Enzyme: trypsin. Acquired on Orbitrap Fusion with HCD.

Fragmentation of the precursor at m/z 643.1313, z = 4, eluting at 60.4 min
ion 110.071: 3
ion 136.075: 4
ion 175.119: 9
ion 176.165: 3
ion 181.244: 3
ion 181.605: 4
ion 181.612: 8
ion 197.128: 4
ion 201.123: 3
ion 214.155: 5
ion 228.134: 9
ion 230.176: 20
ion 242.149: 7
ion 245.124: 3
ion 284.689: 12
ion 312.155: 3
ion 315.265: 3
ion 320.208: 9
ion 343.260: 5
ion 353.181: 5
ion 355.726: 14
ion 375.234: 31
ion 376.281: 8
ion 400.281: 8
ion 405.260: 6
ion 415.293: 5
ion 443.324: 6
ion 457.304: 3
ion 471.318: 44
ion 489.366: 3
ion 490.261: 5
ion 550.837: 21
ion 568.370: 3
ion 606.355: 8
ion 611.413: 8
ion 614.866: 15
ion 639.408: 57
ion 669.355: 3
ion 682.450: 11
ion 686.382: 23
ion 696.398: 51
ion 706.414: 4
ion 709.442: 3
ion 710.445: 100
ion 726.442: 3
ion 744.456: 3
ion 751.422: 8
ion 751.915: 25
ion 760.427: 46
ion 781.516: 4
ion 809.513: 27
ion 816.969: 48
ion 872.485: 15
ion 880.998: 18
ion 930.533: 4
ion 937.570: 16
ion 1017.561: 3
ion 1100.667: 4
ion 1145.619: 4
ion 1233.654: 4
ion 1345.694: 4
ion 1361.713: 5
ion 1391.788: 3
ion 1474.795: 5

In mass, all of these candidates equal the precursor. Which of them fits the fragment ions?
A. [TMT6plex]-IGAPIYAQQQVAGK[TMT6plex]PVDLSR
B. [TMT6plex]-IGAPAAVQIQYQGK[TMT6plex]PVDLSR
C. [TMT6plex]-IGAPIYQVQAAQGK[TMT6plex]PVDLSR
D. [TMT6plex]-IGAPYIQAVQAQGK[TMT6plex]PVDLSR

[TMT6plex]-IGAPAAVQIQYQGK[TMT6plex]PVDLSR, labeled B.

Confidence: near certain, 99%
Peaks accounted for:
| m/z | ion |
|---|---|
| 710.445 | b6+ |
| 639.408 | b5+ |
| 696.398 | y10++ |
| 816.969 | y12++ |
| 760.427 | y11++ |
| 471.318 | b3+ |
| 375.234 | y3+ |
| 809.513 | b7+ |
| 751.915 | y11-NH3++ |
| 686.382 | y6+ |
| 550.837 | y8++ |
| 880.998 | y13++ |
| 937.570 | b8+ |
| 872.485 | y13-NH3++ |
| 614.866 | y9++ |
| 682.450 | a6+ |
| 228.134 | int VQ |
| 175.119 | y1+ |
| 751.422 | y11-H2O++ |
| 611.413 | a5+ |
| 400.281 | b2+ |
| 606.355 | y9-NH3++ |
| 242.149 | int QI |
| 443.324 | a3+ |
| 343.260 | b1+ |
| 490.261 | y4+ |
| 214.155 | int QI-CO |
| 1100.667 | y8+ |
| 197.128 | int PV |
| 781.516 | a7+ |
| 706.414 | int YQGK[TMT6plex] |
| 930.533 | y14++ |
| 136.075 | Y immonium |
| 312.155 | int PVD |
| 1391.788 | y10+ |
| 245.124 | y2-NH3+ |
| 201.123 | int LS |
| 669.355 | y6-NH3+ |
| 568.370 | b4+ |
| 315.265 | a1+ |